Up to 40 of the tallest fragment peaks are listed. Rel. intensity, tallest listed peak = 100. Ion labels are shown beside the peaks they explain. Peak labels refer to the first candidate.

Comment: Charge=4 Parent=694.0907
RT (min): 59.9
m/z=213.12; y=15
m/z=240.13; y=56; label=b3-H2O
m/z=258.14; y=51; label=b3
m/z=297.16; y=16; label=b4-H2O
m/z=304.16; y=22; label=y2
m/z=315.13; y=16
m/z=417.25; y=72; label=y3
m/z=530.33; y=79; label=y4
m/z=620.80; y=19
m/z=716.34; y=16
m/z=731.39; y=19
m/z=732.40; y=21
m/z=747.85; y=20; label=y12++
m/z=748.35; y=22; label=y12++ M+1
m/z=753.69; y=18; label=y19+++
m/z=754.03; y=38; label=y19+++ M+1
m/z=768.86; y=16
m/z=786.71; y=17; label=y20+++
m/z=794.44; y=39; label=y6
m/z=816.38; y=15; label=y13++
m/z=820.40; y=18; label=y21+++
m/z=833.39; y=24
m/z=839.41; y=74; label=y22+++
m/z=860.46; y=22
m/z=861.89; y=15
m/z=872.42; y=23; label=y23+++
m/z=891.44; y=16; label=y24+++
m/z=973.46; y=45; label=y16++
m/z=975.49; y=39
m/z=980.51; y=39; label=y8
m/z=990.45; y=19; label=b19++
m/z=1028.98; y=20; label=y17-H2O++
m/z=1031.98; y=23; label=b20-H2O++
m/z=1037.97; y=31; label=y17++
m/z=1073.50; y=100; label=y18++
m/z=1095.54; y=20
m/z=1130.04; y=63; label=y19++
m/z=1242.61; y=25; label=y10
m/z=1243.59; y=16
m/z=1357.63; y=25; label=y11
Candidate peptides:
1. TGVGTVIAEGKEHHDFDGETYILER (prob. 99%)
Mods: none
Elemental formula: C121H185N33O42
Theoretical neutral mass: 2772.3355 Da
Share of listed intensity explained: 79%
Bonds covered: 18 of 24
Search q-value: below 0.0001
Source protein: 3-oxoacid CoA-transferase, A subunit (Pden_4683, A1BB50)
Protein positions: 125-149

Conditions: Source organism: Paracoccus denitrificans SD1. Experimental condition: material: cells. Protein digestion was performed with trypsin. Fragmentation was carried out by HCD, with Orbitrap Exploris 480 as the instrument.